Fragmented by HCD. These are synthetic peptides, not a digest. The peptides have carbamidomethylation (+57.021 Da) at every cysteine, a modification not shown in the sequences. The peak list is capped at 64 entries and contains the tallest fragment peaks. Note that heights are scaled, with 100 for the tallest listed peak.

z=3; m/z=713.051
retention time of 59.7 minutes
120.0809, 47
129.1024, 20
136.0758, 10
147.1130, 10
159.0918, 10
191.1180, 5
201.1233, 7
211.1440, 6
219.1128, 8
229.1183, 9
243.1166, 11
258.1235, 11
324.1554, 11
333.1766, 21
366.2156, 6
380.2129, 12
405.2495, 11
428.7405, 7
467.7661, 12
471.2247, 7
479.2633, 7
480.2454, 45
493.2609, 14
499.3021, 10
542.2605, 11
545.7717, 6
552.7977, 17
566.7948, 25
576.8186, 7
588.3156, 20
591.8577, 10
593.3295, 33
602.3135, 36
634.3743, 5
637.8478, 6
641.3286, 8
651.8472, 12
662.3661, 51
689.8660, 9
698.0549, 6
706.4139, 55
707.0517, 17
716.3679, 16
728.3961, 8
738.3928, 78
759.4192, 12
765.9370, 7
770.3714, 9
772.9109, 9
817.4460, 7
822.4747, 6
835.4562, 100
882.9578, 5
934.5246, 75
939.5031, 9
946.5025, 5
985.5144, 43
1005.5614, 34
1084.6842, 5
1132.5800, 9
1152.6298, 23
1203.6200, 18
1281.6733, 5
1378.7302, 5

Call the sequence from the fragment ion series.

With a charge of 3+, the precursor at m/z 713.051 amounts to 2136.131 Da as a neutral molecule.

y series from the C-terminal end, starting value H2O + H+ (19.018):
y1 147.1130: +128.0952 = K
y? 333.1766: +186.0636 = a mass that would fit W, or A + D, or E + G
y? 480.2454: +147.0688 = F
y? 593.3295: +113.0841 = L/I
y? 706.4139: +113.0844 = L/I
y? 835.4562: +129.0423 = E
y? 934.5246: +99.0684 = V
y? 1005.5614: +71.0368 = A
y? 1152.6298: +147.0684 = F
y? 1281.6733: +129.0435 = E
y? 1378.7302: +97.0569 = P
The whole peptide (MH+) lies 758.41 above the last y ion, matching residues left unassigned

Take a proton (1.007) as the start and read the b series from the N-terminus:
b2 258.1235: +257.1162 = a mass that would fit A + W, or E + Q
b4 499.3021: +241.1786 = a mass that would fit K + L/I
b5 662.3661: +163.0640 = Y
b6 759.4192: +97.0531 = P
b8 985.5144: +226.0952 = a mass that would fit E + P
b9 1132.5800: +147.0656 = F
b10 1203.6200: +71.0400 = A

Partial sequence: [257.1162 Da][241.1786 Da]YPPEFAVELLF[186.0636 Da]K. Any L could be I.

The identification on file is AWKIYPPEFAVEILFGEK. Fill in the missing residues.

AW accounts for the 257.1162 gap (calc. 257.116).
KI accounts for the 241.1786 gap (calc. 241.179).
GE accounts for the 186.0636 gap (calc. 186.064).
Total: 2136.130 Da calculated, 2136.131 Da from the precursor.

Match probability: 0.99
Peak identities: y1 +K (147.11), y3 +GE (333.18), y4 +F (480.25), y5 +L (593.33), y6 +I (706.41), y7 +E (835.46), y8 +V (934.52), y8++ (467.77), y9 +A (1005.56), y10 +F (1152.63), y10++ (576.82), y11 +E (1281.67), y12 +P (1378.73), y12++ (689.87), y13++ +P (738.39), b2 +AW (258.12), b4 +KI (499.30), b5 +Y (662.37), b6 +P (759.42), b6++ (380.21), b7++ +P (428.74), b8 +E (985.51), b8++ (493.26), b9 +F (1132.58), b9++ (566.79), b10 +A (1203.62), b10++ (602.31), b11++ +V (651.85), b12++ +E (716.37), b13++ +I (772.91), y1-H2O (129.10), y7-H2O (817.45), a5 (634.37), p-H2O+++ (707.05), FA-CO internal (191.12), VE-CO internal (201.12), FA internal (219.11), VE internal (229.12), PPE internal (324.16), KIY internal (405.25), PPEF internal (471.22), PPEFA internal (542.26), PPEFAV internal (641.33), imm F (120.08), imm Y (136.08), imm W (159.09)